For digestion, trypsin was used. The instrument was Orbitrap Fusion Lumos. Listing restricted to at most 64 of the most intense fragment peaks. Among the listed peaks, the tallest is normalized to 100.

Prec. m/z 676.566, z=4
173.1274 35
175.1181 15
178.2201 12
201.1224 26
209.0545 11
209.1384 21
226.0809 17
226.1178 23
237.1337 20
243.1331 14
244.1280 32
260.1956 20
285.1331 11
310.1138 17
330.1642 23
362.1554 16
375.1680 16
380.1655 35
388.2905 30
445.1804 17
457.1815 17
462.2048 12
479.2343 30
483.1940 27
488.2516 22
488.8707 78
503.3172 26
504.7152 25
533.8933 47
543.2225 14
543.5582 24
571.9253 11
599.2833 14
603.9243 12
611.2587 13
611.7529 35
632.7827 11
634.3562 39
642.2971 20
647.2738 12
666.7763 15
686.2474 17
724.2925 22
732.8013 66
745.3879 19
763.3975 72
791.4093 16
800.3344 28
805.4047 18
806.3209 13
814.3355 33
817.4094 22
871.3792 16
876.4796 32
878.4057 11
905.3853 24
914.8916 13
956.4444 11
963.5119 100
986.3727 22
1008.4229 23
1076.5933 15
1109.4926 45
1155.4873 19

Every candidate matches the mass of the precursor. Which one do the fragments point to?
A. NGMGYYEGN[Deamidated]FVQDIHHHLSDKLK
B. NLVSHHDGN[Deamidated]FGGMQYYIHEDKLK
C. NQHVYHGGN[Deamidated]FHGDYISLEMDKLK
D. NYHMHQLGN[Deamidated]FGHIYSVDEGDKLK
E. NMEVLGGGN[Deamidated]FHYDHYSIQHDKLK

NQHVYHGGN[Deamidated]FHGDYISLEMDKLK, listed as C. Totals of matched b and y ions: 4 for A, 3 for B, 18 for C, 4 for D and 3 for E.

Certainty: 95%
Ions assigned: 963.5119 y(8), 488.8707 b(13)³⁺, 763.3975 y(6), 732.8013 b(13)²⁺, 634.3562 y(5), 173.1274 int IS-CO, 380.1655 b(3), 814.3355 b(14)²⁺, 876.4796 y(7), 244.1280 int DK, 388.2905 y(3), 479.2343 b(4), 201.1224 int IS, 503.3172 y(4), 504.7152 b(9)²⁺, 905.3853 b(16)-H2O²⁺, 543.5582 b(14)³⁺+i, 330.1642 int SLE, 1008.4229 b(9), 724.2925 b(13)-NH3²⁺, 488.2516 int MDKL, 209.1384 int HV-CO, 260.1956 y(2), 642.2971 b(5), 237.1337 int HV, 1155.4873 b(10), 745.3879 y(6)-H2O, 310.1138 int HGD, 457.1815 int GN[Deamidated]FH, 226.0809 b(2)-NH3, 362.1554 b(3)-H2O, 375.1680 int MDK, 1076.5933 y(9), 666.7763 b(12)-NH3²⁺, 543.2225 b(14)³⁺, 243.1331 int LE, 462.2048 b(4)-NH3, 285.1331 int FH